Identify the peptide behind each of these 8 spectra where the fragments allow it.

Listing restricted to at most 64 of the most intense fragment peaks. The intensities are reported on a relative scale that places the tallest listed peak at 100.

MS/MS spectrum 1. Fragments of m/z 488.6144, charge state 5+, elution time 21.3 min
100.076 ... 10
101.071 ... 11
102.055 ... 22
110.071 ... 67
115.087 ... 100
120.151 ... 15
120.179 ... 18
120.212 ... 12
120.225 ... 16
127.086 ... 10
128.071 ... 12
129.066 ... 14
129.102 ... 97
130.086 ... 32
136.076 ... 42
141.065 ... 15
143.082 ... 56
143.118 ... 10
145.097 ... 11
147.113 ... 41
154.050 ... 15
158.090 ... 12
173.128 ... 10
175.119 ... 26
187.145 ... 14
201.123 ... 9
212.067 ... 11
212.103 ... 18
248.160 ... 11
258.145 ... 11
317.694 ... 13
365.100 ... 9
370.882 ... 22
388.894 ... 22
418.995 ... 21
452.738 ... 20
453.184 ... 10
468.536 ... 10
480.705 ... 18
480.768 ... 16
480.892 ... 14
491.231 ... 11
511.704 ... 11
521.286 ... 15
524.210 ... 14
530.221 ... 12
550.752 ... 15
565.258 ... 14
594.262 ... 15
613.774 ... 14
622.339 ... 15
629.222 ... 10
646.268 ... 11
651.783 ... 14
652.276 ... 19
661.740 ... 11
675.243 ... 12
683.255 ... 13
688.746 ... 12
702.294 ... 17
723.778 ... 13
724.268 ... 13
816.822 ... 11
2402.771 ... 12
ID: unidentified

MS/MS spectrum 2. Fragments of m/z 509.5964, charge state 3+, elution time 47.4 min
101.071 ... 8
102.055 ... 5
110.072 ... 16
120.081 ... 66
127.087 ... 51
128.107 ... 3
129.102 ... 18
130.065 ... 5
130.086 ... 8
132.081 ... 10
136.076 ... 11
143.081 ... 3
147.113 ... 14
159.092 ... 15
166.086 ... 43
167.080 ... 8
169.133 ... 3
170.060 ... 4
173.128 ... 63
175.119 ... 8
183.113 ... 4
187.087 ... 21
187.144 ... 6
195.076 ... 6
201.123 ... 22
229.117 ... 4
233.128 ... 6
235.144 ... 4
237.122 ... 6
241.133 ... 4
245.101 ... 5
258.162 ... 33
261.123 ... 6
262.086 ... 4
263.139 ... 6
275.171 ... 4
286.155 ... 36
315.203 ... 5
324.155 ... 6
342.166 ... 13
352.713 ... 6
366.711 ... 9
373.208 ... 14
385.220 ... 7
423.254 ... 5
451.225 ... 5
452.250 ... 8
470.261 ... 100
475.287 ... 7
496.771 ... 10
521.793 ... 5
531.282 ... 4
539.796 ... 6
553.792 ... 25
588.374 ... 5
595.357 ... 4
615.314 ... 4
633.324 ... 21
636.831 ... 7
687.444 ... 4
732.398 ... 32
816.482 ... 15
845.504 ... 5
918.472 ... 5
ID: VERPIHIM(+15.99)NPSAF - very strong
Interpreted peaks:
ion	m/z
y1 +F	166.086
y2 +A	237.122
y3 +S	324.155
b2 +VE	229.117
b3 +R	385.220
b5 +PI	595.357
b6++ +H	366.711
b7 +I	845.504
b7++	423.254
b8++ +M(+15.99)	496.771
b9++ +N	553.792
b4-NH3++	233.128
b11-H2O++	636.831
a2	201.123
imm(E)	102.055
imm(H)	110.072
imm(F)	120.081

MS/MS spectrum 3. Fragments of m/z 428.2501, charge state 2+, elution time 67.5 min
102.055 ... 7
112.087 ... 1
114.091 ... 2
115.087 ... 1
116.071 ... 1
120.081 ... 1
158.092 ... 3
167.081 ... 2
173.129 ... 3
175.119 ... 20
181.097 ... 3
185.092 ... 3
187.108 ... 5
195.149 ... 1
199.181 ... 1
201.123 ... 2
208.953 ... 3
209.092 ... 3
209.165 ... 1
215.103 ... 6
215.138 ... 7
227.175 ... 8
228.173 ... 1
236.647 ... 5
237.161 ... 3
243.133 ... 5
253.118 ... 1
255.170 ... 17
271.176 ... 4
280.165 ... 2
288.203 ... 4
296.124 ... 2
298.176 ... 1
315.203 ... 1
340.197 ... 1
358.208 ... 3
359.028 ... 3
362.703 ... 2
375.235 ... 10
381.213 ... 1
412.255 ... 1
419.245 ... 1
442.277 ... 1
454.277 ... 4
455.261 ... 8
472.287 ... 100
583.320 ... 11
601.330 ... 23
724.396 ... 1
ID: (+27.99)-ILESLPR - weak / (+27.99)-ILESPLR - very weak
Interpreted peaks under the best match:
ion	m/z
y1 +R	175.119
y4 +SLP	472.287
y4++	236.647
y5 +E	601.330
b2 +(+27.99)-IL	255.170
y1-NH3	158.092
y4-H2O	454.277
y4-NH3	455.261
y5-H2O	583.320
b2-H2O	237.161
a1	114.091
a2	227.175
precursor-H2O++	419.245
int SL-CO	173.129
int SL	201.123
int LE-CO	215.138
int LE	243.133
int SLP-H2O	280.165
int SLP	298.176
imm(E)	102.055
imm(R-NH3)	112.087

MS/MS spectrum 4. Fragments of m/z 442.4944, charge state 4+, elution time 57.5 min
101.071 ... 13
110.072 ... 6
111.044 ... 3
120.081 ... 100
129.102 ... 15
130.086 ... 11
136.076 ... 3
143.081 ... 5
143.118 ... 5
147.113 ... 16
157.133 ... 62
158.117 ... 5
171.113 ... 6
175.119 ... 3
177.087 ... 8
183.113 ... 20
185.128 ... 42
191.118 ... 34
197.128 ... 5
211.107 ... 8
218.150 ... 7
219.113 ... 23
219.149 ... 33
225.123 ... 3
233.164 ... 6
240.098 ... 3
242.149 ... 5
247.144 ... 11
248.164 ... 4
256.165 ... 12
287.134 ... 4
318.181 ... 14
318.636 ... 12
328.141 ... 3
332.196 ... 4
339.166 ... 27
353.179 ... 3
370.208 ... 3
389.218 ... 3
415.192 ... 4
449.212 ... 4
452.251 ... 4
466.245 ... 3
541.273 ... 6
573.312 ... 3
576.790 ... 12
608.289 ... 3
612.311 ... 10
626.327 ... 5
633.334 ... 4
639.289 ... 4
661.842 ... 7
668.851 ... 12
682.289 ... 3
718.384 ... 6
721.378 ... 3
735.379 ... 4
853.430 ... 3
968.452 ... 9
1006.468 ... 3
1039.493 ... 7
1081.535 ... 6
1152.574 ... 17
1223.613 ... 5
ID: LASLSTDLSEIVAALNK + a sodium ion in place of a proton (+21.982 Da) (site open) - very weak
Interpreted peaks:
ion	m/z
y1 +K	147.113
b2 +LA	185.128
b10	1039.493
b11 +I	1152.574
y1-H2O	129.102
y1-NH3	130.086
a2	157.133
int VAA	242.149
int AAL	256.165
int AALN	370.208

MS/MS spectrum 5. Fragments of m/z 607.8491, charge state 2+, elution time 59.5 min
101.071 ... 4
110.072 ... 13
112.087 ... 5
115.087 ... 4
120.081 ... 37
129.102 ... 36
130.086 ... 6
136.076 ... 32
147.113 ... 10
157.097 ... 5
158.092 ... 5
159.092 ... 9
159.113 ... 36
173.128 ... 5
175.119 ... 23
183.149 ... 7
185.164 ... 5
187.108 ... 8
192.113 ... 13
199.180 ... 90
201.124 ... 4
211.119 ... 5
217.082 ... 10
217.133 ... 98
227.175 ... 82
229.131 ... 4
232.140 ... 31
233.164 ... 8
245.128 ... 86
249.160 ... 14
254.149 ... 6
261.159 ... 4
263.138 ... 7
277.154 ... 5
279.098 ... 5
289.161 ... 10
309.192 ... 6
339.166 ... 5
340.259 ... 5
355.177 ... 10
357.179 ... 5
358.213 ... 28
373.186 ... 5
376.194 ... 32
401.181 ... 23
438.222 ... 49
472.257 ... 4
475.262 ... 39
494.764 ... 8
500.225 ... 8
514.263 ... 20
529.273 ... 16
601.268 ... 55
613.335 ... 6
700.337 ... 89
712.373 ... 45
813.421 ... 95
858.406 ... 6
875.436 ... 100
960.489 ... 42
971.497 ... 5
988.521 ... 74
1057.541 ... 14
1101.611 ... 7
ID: unidentified

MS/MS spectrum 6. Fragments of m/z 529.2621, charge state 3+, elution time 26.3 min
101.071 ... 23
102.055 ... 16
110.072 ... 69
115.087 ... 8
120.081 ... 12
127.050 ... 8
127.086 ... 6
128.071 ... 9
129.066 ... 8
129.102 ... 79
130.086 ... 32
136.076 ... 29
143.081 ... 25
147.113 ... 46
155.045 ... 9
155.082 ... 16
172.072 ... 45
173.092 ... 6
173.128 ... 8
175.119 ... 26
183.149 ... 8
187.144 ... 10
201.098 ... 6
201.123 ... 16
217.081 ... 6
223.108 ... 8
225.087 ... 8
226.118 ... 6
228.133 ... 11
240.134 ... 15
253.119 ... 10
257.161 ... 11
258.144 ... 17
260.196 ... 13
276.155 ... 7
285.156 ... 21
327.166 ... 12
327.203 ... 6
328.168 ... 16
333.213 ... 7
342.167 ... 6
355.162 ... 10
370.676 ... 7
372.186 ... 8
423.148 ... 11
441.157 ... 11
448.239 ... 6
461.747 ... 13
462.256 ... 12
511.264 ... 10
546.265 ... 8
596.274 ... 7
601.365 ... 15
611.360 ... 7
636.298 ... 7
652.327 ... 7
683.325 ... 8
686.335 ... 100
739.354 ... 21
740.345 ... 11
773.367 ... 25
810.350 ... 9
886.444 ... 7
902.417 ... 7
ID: YRPEHGPIAAW(+31.99)EK - strong
Interpreted peaks:
ion	m/z
y1 +K	147.113
y2 +E	276.155
y5 +AAW(+31.99)	636.298
b4	546.265
b5 +H	683.325
b5++	342.167
b6 +G	740.345
b6++	370.676
b9++ +PIA	511.264
y1-H2O	129.102
y1-NH3	130.086
y2-H2O	258.144
imm(E)	102.055
imm(H)	110.072
imm(Y)	136.076

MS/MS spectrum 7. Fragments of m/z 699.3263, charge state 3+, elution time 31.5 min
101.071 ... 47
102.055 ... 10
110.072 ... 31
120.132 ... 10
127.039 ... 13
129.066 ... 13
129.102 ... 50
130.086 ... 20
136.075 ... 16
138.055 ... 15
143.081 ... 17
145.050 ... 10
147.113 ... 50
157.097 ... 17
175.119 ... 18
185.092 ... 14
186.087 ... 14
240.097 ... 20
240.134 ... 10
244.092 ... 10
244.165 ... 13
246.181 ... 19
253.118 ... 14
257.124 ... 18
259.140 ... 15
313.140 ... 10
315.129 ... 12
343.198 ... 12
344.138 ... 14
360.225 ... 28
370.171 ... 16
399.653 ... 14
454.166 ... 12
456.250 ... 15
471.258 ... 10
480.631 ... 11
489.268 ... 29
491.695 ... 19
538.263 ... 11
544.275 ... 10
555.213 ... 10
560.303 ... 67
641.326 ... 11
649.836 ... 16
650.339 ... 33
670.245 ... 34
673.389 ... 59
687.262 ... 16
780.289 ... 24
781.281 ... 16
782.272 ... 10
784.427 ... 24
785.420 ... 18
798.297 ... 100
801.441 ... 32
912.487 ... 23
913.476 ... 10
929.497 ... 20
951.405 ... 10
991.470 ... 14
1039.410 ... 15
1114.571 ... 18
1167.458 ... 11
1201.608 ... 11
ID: SN(+0.98)NHTDQPSGQQQLAENVK - weak / SNN(+0.98)HTDQPSGQQQLAENVK - weak
Interpreted peaks under the best match:
ion	m/z
y1 +K	147.113
y2 +V	246.181
y3 +N	360.225
y4 +E	489.268
y5 +A	560.303
y6 +L	673.389
y7 +Q	801.441
y8 +Q	929.497
y10 +GQ	1114.571
y11 +S	1201.608
y12++ +P	649.836
b4	454.166
b5 +T	555.213
b6 +D	670.245
b7 +Q	798.297
b7++	399.653
b9++ +PS	491.695
b10 +G	1039.410
b11 +Q	1167.458
y1-H2O	129.102
y1-NH3	130.086
y3-NH3	343.198
y4-H2O	471.258
y7-NH3	784.427
y8-NH3	912.487
y8-H2O++	456.250
y12-NH3++	641.326
b7-H2O	780.289
b7-NH3	781.281
int PS-CO	157.097
int PS	185.092
int GQ	186.087
int DQ	244.092
int QQ	257.124
int AEN	315.129
int QPSG	370.171
imm(Q)	101.071
imm(E)	102.055
imm(H)	110.072

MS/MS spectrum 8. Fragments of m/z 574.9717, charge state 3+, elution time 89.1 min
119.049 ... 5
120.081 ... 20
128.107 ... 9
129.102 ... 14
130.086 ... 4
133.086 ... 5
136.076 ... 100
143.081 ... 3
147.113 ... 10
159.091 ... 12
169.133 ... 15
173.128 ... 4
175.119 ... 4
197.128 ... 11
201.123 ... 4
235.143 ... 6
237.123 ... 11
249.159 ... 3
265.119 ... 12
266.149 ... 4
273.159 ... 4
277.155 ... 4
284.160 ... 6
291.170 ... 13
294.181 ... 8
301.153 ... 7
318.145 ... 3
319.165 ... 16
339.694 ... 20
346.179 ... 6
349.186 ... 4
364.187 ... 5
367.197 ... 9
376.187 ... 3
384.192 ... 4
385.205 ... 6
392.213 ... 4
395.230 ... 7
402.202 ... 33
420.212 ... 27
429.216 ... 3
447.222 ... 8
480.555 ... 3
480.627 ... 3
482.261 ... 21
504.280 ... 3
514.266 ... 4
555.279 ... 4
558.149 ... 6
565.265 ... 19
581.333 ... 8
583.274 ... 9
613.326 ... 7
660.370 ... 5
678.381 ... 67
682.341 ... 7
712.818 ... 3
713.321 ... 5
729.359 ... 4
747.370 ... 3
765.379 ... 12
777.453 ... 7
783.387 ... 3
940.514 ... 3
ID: (+42.01)-LYTYVTYVPVSTFK - strong
Interpreted peaks:
ion	m/z
y1 +K	147.113
y2 +F	294.181
y3 +T	395.230
y4 +S	482.261
y5 +V	581.333
y5++	291.170
y6 +P	678.381
y6++	339.694
y7 +V	777.453
y8 +Y	940.514
b2 +(+42.01)-LY	319.165
b3 +T	420.212
b4 +Y	583.274
b5 +V	682.341
b6 +T	783.387
y1-H2O	129.102
y1-NH3	130.086
y2-NH3	277.155
y6-H2O	660.370
b2-H2O	301.153
b3-H2O	402.202
b4-H2O	565.265
b6-H2O	765.379
a1	128.107
a3	392.213
a4	555.279
int VP-CO	169.133
int VT-CO	173.128
int VP	197.128
int VT	201.123
int YT-CO	237.123
int YT	265.119
int PVS-H2O	266.149
int PVS	284.160
int TYV-H2O	346.179
int TYV	364.187
int PVST	385.205
imm(F)	120.081
imm(Y)	136.076

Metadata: Sample source (organism): Drosophila melanogaster. Enzyme: trypsin. Recorded with HCD fragmentation (instrument: Q Exactive).